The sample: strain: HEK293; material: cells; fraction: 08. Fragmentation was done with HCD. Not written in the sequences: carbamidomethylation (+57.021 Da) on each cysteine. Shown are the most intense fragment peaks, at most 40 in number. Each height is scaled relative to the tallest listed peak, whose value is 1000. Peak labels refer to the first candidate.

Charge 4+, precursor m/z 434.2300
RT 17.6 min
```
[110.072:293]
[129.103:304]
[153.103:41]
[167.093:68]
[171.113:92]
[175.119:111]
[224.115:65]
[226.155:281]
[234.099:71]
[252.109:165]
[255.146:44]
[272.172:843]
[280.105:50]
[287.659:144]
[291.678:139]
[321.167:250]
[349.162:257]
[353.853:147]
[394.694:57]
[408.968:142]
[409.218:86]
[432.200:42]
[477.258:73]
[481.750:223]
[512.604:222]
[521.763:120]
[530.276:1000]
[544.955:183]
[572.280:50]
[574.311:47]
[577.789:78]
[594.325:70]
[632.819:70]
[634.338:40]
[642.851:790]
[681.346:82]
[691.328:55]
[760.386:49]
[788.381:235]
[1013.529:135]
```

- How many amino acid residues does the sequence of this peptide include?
  Length: 17 residues.

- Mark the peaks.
  y1 +R 175.119, y2 +P 272.172, y6 572.280, y9++ +PHR 481.750, y10++ +P 530.276, y10+++ 353.853, y11++ +K 594.325, y12++ +P 642.851, y15+++ +GGH 512.604, y16+++ +P 544.955, y16++++ 408.968, y2-NH3 255.146, y10-NH3++ 521.763, y12-NH3++ 634.338, b5-H2O 432.200, a2 171.113, int PK 226.155, int GGH 252.109, int PGGH 349.162, int PGGHPK 574.311, Imm-H 110.072, y16++++ 13C 409.218

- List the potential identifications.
  TPGGHPKPPHRGGGEPR (confidence 99%)